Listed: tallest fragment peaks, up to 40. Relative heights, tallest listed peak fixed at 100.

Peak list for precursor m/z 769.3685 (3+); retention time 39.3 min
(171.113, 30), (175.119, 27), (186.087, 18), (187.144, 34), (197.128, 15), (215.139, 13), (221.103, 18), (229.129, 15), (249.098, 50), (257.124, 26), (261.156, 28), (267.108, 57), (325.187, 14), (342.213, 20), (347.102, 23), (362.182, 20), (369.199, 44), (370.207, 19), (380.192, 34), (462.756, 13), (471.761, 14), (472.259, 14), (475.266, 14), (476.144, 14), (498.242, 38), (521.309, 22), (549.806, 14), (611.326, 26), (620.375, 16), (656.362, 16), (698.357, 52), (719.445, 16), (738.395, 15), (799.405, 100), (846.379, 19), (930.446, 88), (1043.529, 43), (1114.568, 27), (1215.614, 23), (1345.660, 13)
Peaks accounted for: b2 = 171.113 | y1 = 175.119 | int. GAG = 186.087 | int. GAGA = 257.124 | a5 = 342.213 | int. C(+57.02)GE = 347.102 | y3 = 369.199 | b5 = 370.207 | int. C(+57.02)GEE = 476.144 | y4 = 498.242 | y5 = 611.326 | y6 = 698.357 | y7 = 799.405 | y8 = 930.446 | y9 = 1043.529 | y10 = 1114.568 | y11 = 1215.614
Leading candidate: LGAGAFVC(+57.02)GEETALMTSIEGHR (99%)
Intensity explained: 56%; Bond coverage: 12 of 21; Measured neutral mass: 2305.084 Da; Order not shown by the fragments: L1-G2, A3-A5, F6-E11, G20-H21
Probable co-eluting peptide: EHILLAHQVGVNYIVVFLNK, charge 3, m/z 769.44; its peaks: y2 = 261.156 | b2 = 267.108 | b3 = 380.192 | y4 = 521.309 | y5 = 620.375 | y6 = 719.445

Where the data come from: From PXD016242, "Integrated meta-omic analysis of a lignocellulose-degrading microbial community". Experimental condition: organism: SEM1b microbial consortium (Ruminiclostridium thermocellum, Coprothermobacter proteolyticus, Methanothermobacter thermautotrophicus and others); material: cells from culture; medium: spruce cellulose medium; time: 13 h. Digestion of the proteins employed trypsin. Note that the data were acquired on Q Exactive with HCD fragmentation.